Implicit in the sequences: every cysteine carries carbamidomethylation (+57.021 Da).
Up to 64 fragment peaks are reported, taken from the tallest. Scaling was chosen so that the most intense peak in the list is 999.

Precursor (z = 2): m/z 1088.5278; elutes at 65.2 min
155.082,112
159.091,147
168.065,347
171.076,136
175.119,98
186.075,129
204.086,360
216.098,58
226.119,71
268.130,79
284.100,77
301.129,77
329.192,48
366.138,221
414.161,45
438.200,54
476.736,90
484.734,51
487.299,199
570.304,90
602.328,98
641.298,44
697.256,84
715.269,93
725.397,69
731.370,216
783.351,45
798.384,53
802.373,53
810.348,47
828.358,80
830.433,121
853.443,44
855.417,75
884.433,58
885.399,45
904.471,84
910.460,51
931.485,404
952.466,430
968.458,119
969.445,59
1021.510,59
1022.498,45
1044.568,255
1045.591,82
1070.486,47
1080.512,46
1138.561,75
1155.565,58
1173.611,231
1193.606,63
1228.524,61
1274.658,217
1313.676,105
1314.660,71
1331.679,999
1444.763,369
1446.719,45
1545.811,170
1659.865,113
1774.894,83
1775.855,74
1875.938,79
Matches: {"WNTDNTLGTEITVEDQLAR": 0.99}
PTMs: none; Mass error: -1.5 ppm; Bond coverage: 15 of 18; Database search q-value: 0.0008; Source protein: Non-selective voltage-gated ion channel VDAC1 (VDAC1, P21796); Position in protein: 75-93; Species: Homo sapiens; Precursor neutral mass: 2175.041 Da
Matched peaks:
159.091,imm(W)
175.119,y1
216.098,int(NT)
284.100,b2-NH3
301.129,b2
487.299,y4
602.328,y5
715.269,b6-NH3
731.370,y6
828.358,b7-NH3
830.433,y7
931.485,y8
1044.568,y9
1173.611,y10
1274.658,y11
1313.676,y12-H2O
1314.660,y12-NH3
1331.679,y12
1444.763,y13
1545.811,y14
1659.865,y15
1774.894,y16
1875.938,y17

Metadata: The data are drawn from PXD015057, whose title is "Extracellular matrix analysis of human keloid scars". Species: Homo sapiens. Sample conditions: material: dermis (de-epithelialized skin); extract: 4 M guanidine hydrochloride (integral ECM fraction). Digested with trypsin. Instrument used: Q Exactive.